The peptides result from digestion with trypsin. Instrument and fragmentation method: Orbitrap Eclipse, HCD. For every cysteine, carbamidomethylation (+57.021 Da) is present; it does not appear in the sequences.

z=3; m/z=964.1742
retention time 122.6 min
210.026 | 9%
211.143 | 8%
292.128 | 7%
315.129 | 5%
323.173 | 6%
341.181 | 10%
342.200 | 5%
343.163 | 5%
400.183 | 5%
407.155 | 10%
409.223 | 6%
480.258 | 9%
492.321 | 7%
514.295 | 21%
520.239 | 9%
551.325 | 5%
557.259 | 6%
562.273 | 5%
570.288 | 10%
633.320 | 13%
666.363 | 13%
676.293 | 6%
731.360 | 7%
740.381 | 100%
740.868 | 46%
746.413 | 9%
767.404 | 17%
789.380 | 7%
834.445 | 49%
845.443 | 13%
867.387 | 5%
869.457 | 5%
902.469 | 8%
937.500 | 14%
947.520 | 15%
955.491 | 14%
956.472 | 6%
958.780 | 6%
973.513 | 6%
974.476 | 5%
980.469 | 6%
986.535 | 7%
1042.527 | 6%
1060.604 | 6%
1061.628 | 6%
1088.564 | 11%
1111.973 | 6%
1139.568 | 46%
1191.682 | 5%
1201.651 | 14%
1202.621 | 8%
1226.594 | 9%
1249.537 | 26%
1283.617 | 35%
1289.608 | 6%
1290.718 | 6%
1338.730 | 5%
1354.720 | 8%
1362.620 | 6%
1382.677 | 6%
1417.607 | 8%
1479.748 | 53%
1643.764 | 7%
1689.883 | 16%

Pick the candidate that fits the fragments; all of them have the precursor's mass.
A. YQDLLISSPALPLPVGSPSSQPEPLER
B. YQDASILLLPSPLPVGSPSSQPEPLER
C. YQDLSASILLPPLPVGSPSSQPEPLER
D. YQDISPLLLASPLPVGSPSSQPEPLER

A. How many b and y ions match? 20 for A, 16 for B, 16 for C and 16 for D.

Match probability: 0.99
Labelled peaks: 514.295 [y4] | 740.381 [y6] | 955.491 [y8] | 1042.527 [y9] | 1139.568 [y10] | 570.288 [y10^2] | 1226.594 [y11] | 1283.617 [y12] | 1382.677 [y13] | 1479.748 [y14] | 1689.883 [y16] | 845.443 [y16^2] | 937.500 [y18^2] | 292.128 [b2] | 407.155 [b3] | 520.239 [b4] | 633.320 [b5] | 746.413 [b6] | 1088.564 [b10] | 1201.651 [b11] | 731.360 [y14-H2O^2] | 902.469 [b8-H2O] | 211.143 [int LP] | 341.181 [int PVGS] | 342.200 [int DLL] | 343.163 [int SSPA] | 400.183 [int PSSQ] | 492.321 [int PALPL]